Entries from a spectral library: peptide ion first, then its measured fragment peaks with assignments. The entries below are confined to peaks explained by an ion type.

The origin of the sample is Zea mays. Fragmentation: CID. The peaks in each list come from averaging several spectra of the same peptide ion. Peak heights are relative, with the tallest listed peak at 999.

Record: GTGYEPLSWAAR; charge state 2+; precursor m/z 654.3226
400.721	119	y7²⁺
480.206	58	a5
490.193	47	b5-H2O
503.265	44	y4
508.199	91	b5
590.300	111	y5
605.246	63	b6
645.310	37	prec-H2O²⁺
703.377	141	y6
800.433	999	y7
911.474	59	y8-H2O
929.478	337	y8
1149.561	56	y10
Posterior probability: 0.99

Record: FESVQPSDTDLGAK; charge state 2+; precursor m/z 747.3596
249.118	47	a2
277.113	100	b2
315.160	53	int(SVQ)
346.134	103	b3-H2O
364.144	141	b3
388.249	27	y4
435.217	72	a4
444.202	29	int(ESVQ)
445.201	160	b4-H2O
463.212	101	b4
503.275	22	y5
507.241	40	y10-H2O²⁺
516.185	24	int(PSDTD)
516.247	46	y10²⁺
563.274	45	a5
573.257	89	b5-H2O
591.269	185	b5
604.323	51	y6
609.295	23	y12²⁺
719.347	31	y7
738.345	41	prec-H2O²⁺
806.379	64	y8
885.419	26	y9-H2O
903.431	999	y9
1013.474	34	y10-H2O
1014.462	119	y10-NH3
1031.487	192	y10
1130.553	44	y11
1217.586	78	y12
Posterior probability: 0.99

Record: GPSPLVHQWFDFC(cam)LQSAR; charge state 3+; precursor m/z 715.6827
461.240	418	y4
501.754	173	b9²⁺
574.322	526	y5
688.365	230	b7
709.667	256	prec-H2O³⁺
717.337	593	y6-NH3
734.352	599	y6
797.858	253	y12²⁺
881.421	353	y7
952.455	999	y15²⁺
995.973	674	y16²⁺
996.461	954	y8
1143.516	233	y9
Posterior probability: 0.99

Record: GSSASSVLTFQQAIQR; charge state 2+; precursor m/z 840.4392
303.170	97	y2
372.143	117	b5-H2O
416.251	220	y3
459.172	142	b6-H2O
477.188	93	b6
487.289	208	y4
548.254	129	a7
549.265	88	a7+i
558.241	323	b7-H2O
576.254	350	b7
615.348	253	y5
671.323	144	b8-H2O
743.406	444	y6
772.370	99	b9-H2O
790.380	154	b9
831.422	92	prec-H2O²⁺
831.931	151	prec-H2O²⁺+i
890.471	520	y7
919.432	161	b10-H2O
991.517	999	y8
1104.601	643	y9
1203.669	133	y10
1204.676	142	y10+i
1290.699	135	y11
1291.695	138	y11+i
Posterior probability: 0.99